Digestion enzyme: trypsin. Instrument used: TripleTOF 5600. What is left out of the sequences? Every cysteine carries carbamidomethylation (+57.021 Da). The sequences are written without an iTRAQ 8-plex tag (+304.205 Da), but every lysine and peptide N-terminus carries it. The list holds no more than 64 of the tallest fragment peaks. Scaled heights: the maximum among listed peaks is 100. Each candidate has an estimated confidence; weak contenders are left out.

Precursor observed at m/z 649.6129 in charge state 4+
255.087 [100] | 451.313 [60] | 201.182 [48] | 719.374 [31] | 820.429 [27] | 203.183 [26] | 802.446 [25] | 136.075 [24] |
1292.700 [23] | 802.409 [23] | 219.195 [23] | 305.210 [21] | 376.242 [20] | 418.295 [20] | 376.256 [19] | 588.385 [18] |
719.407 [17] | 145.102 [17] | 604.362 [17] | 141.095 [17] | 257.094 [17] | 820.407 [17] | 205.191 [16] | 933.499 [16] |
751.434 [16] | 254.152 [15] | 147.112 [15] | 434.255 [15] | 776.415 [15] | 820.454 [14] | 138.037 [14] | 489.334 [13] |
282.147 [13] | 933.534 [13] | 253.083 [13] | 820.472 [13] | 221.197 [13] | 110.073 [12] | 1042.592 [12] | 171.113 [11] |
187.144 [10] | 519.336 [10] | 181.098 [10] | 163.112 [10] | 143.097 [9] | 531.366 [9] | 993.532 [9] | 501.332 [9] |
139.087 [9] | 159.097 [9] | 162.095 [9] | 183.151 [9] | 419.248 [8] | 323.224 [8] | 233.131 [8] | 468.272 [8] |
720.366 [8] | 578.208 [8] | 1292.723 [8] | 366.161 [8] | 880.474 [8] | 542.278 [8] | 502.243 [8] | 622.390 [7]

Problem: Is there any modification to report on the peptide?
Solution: No, none to report.

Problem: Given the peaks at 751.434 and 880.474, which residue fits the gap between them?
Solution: Peak-to-peak difference 129.040; matches glutamate (E), residue mass 129.043.

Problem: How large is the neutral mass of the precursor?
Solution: 2594.422 Da = 4 × (m/z − 1.00728).

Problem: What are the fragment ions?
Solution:
451.313 → y1
719.374 → b4
820.429 → b5
136.075 → immonium Y
802.409 → b5-H2O
376.256 → b1
588.385 → y2
604.362 → b3
751.434 → y3
254.152 → GVP internal
489.334 → b2
933.534 → b6
110.073 → immonium H
1292.723 → y8
880.474 → y4

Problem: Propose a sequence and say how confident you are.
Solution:
* ALDDTIITGVPTTIEYHK, probability 0.99

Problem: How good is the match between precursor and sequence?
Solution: Taking 649.6177 as the calculated m/z, the error equals -7.4 ppm.

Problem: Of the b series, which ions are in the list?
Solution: b1, b2, b3, b4, b5 and b6.

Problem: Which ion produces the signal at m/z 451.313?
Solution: m/z 451.313 is y1: the last residue (K), charge 1+.